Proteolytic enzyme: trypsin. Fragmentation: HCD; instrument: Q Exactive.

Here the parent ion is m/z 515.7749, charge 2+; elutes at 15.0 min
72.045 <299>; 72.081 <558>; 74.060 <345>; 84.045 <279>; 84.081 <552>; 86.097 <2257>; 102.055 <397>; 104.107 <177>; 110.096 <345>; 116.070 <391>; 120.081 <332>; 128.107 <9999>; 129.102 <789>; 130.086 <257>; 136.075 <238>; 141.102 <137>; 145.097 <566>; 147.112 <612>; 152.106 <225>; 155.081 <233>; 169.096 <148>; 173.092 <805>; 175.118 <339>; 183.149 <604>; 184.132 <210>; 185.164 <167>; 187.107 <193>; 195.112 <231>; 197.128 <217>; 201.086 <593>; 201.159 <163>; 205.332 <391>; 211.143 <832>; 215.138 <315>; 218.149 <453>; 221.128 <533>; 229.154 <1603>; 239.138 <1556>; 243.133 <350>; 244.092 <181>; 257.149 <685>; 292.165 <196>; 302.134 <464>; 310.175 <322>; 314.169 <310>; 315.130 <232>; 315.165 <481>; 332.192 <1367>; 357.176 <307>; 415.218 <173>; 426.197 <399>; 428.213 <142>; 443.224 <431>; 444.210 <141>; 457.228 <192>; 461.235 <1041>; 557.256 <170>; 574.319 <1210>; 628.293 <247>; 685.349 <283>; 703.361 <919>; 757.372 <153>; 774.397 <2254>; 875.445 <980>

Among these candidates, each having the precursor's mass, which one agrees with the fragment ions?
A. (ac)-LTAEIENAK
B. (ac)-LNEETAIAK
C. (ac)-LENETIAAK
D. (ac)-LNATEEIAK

A, which is (ac)-LTAEIENAK. Number of matched b and y ions: 10 for A, 3 for B, 3 for C and 3 for D.

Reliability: 0.90
Assignments: 74.060 -> imm. T; 84.045 -> imm. E-H2O; 84.081 -> imm. K-NH3; 86.097 -> imm. L/I; 102.055 -> imm. E; 128.107 -> a1; 129.102 -> y1-H2O; 130.086 -> y1-NH3; 145.097 -> int(TA-CO); 147.112 -> y1; 155.081 -> int(TA-H2O); 173.092 -> int(TA); 201.086 -> int(AE); 215.138 -> int(EI-CO); 218.149 -> y2; 229.154 -> a2; 239.138 -> b2-H2O; 243.133 -> int(EI); 244.092 -> int(EN); 257.149 -> b2; 302.134 -> int(TAE); 310.175 -> b3-H2O; 314.169 -> int(AEI); 315.130 -> int(ENA); 315.165 -> y3-NH3; 332.192 -> y3; 357.176 -> int(IEN); 415.218 -> int(TAEI); 428.213 -> int(IENA); 443.224 -> y4-H2O; 444.210 -> y4-NH3; 457.228 -> b4; 461.235 -> y4; 574.319 -> y5; 685.349 -> y6-H2O; 703.361 -> y6; 757.372 -> y7-NH3; 774.397 -> y7; 875.445 -> y8